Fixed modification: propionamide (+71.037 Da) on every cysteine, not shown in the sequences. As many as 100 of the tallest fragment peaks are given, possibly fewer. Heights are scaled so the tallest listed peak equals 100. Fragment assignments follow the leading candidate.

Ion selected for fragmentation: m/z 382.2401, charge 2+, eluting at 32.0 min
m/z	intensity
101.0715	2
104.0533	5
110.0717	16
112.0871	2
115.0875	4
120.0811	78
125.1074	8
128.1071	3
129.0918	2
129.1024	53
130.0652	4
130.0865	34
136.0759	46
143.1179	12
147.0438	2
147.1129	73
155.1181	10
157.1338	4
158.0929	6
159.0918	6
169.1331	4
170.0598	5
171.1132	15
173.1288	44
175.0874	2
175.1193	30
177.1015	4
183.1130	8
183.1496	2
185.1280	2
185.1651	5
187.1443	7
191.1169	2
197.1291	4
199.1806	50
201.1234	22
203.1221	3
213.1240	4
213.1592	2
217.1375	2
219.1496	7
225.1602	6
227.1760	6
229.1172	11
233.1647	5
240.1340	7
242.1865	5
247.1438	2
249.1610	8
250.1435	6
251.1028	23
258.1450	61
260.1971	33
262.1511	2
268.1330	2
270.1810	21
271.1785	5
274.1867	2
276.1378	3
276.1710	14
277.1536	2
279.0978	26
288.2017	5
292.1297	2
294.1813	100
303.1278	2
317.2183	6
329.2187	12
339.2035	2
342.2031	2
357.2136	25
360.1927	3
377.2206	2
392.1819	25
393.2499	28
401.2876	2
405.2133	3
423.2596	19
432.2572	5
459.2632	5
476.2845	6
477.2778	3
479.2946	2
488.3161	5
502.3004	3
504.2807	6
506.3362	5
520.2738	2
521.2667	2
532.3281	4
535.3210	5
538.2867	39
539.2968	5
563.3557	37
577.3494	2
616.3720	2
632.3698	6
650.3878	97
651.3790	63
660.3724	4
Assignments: 120.08 (Imm-F); 129.10 (y1-H2O); 130.09 (y1-NH3); 143.12 (int GL-CO); 147.11 (y1); 171.11 (int GL); 173.13 (a2); 183.11 (b2-H2O); 185.17 (int LV-CO); 201.12 (b2); 213.16 (int LV); 219.15 (int VF-CO); 240.13 (b3-H2O); 247.14 (int VF); 258.15 (b3); 270.18 (int GLV); 276.17 (y2-H2O); 277.15 (y2-NH3); 294.18 (y2); 357.21 (int SGLV); 393.25 (y3); 506.34 (y4); 563.36 (y5); 650.39 (y6)
Plausible peptides:
1) LSGLVFK (prob. 99%)
Precursor error: +2.2 ppm | Backbone bonds with an ion: 6 of 6

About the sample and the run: The peptides result from digestion with trypsin. The instrument was Q Exactive.